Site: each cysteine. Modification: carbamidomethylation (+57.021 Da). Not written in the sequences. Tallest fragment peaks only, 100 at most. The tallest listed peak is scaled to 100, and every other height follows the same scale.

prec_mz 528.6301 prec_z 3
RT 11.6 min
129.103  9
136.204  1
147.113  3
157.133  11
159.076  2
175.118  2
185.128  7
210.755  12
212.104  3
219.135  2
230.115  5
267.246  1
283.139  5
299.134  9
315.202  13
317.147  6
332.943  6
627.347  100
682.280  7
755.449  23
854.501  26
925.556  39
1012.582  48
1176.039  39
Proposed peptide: LASSAAASAVKPNTPAK
Conf.: near certain, 99%
Modified residues: none | Molecular formula: C68H118N20O23 | Theoretical neutral mass: 1582.8679 Da | Matched intensity: 78% | Bond coverage: 8 of 16 | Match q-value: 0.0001 | Species: Chlamydomonas reinhardtii | Neutral mass: 1582.868 Da
Identified fragments: 129.10 = y1-H2O, 147.11 = y1, 157.13 = a2, 159.08 = int. AS, 185.13 = b2, 212.10 = int. PN, 230.12 = int. SAA, 315.20 = y3, 317.15 = int. ASSA, 627.35 = y6, 755.45 = y7, 854.50 = y8, 925.56 = y9, 1012.58 = y10

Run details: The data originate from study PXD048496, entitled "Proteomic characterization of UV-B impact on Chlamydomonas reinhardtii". Sample: Chlamydomonas reinhardtii. The study examines how UV-B exposure changes the proteome of the green alga Chlamydomonas reinhardtii, with attention to photoprotection and light-harvesting complex proteins. Cells were exposed to UV-B or kept under a UV-B-blocking filter, both under dim white light, for 16 h, in three biological replicates each. Enzymatic digestion was performed using trypsin. Data acquired on Q Exactive HF.